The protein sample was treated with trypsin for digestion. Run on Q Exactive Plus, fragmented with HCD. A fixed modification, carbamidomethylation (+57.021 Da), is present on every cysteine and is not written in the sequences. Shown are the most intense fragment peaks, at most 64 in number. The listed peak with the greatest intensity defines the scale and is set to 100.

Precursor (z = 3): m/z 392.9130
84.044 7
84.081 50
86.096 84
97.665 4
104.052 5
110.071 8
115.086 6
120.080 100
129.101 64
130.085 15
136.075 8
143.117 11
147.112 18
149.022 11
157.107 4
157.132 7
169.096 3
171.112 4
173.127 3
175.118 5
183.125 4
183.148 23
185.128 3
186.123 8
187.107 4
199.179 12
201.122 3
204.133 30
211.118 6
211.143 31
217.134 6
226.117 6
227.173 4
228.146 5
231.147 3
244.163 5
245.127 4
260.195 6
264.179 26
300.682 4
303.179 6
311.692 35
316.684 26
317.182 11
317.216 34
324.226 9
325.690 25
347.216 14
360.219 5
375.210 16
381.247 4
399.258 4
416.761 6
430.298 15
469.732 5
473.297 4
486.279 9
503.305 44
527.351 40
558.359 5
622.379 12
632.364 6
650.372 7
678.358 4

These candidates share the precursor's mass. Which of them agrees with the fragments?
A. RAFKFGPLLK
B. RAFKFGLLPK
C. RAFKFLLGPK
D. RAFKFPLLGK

The answer is D, RAFKFPLLGK.

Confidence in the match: confident, 99%
What each peak is: 120.080 = imm(F); 86.096 = imm(L/I); 129.101 = y1-H2O; 84.081 = imm(K-NH3); 503.305 = b4; 527.351 = y5; 317.216 = y3; 211.143 = int PL; 204.133 = y2; 264.179 = y5++; 316.684 = b5-H2O++; 325.690 = b5++; 183.148 = int PL-CO; 147.112 = y1; 375.210 = b3; 430.298 = y4; 130.085 = y1-NH3; 347.216 = a3; 199.179 = int LL-CO; 622.379 = a5; 143.117 = int LG-CO; 486.279 = b4-NH3; 324.226 = int PLL; 186.123 = y2-H2O; 650.372 = b5; 632.364 = b5-H2O; 211.118 = b2-NH3; 228.146 = b2; 171.112 = int LG; 381.247 = int PLLG; 245.127 = int FP; 187.107 = y2-NH3; 227.173 = int LL